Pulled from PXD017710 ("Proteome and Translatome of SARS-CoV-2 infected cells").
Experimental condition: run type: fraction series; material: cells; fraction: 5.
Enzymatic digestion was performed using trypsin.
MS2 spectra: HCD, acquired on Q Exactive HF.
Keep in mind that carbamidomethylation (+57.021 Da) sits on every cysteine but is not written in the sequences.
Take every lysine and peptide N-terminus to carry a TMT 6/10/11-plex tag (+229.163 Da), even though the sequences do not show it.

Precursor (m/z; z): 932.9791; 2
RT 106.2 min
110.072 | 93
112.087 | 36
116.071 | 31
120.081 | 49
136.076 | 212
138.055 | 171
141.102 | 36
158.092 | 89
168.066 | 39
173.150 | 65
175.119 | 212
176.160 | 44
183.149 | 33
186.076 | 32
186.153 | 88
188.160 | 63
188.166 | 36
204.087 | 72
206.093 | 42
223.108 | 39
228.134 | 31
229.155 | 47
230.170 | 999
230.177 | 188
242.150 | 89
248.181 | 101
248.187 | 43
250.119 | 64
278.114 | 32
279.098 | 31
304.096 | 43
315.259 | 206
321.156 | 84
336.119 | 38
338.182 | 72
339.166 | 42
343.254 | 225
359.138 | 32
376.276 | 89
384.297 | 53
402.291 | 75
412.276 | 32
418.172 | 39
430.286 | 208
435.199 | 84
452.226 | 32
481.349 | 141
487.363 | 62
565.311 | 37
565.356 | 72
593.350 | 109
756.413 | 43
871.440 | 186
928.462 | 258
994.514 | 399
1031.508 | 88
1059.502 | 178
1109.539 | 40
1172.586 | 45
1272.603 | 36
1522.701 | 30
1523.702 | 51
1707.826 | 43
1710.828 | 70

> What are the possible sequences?
LSYYDGMIQLNYR (confidence 99%)

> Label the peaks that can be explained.
112.087 imm R-NH3; 136.076 imm Y; 158.092 y1-NH3; 175.119 y1; 228.134 LN internal; 230.170 tag ion; 242.150 IQ internal; 250.119 NY-CO internal; 278.114 NY internal; 279.098 YD internal; 304.096 DGM internal; 315.259 a1; 321.156 y2-NH3; 336.119 YDG internal; 338.182 y2; 343.254 b1; 402.291 a2; 412.276 b2-H2O; 430.286 b2; 435.199 y3-NH3; 452.226 y3; 565.311 y4; 565.356 a3; 593.350 b3; 756.413 b4; 871.440 b5; 928.462 b6; 994.514 y8; 1031.508 a7; 1059.502 b7; 1109.539 y9; 1172.586 b8; 1272.603 y10; 1522.701 y12; 1523.702 y12 M+1

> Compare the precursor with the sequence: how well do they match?
m/z calculated: 932.9769. Resulting error: +2.4 ppm.